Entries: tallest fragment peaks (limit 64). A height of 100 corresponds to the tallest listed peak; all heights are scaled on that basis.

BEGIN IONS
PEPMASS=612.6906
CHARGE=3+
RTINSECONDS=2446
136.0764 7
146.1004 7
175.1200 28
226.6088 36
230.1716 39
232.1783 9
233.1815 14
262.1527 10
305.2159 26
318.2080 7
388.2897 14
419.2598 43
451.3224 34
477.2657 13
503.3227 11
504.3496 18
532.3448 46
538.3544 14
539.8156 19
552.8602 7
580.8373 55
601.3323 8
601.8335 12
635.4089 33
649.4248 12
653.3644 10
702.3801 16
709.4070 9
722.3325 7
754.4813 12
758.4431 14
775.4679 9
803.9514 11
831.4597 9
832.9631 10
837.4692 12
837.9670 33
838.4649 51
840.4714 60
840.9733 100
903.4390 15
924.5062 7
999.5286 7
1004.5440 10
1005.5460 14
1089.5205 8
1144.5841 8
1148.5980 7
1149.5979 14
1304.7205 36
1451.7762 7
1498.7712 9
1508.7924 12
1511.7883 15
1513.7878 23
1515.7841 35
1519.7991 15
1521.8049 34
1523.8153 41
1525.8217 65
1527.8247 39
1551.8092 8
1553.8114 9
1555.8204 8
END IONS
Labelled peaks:
mz,ion
451.32,y1
538.35,y2
635.41,y3
318.21,y3 2+
539.82,y7 2+
1304.72,y9
709.41,y10 2+
419.26,b1
532.34,b2
758.44,b4
601.33,b8 2+
504.35,a2
305.22,intact tag
Interpretation: (tmtpro)-NLPEGTERPSK(tmtpro) (confidence 99%)
Calculated mass: 1835.0398 Da
Precursor mass error: +5.5 ppm
Intensity explained: 23%
From protein: Caskin-2 (Caskin2, Q8VHK1)
Protein positions: 730-740
Organism: Mus musculus
Neutral mass: 1835.050 Da
Residues whose order the peaks leave open: P3-E4, G5-R8

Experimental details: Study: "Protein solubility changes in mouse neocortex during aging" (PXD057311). The biological material was derived from Mus musculus. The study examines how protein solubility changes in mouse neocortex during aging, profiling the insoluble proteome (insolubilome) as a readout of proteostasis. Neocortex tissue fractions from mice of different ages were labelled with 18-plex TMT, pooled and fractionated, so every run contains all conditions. Conditions of this sample: run type: fraction series; material: neocortex; fraction: basic pH fraction 64. Protein cleavage by trypsin. Which instrument and fragmentation? Orbitrap Exploris 480 and HCD.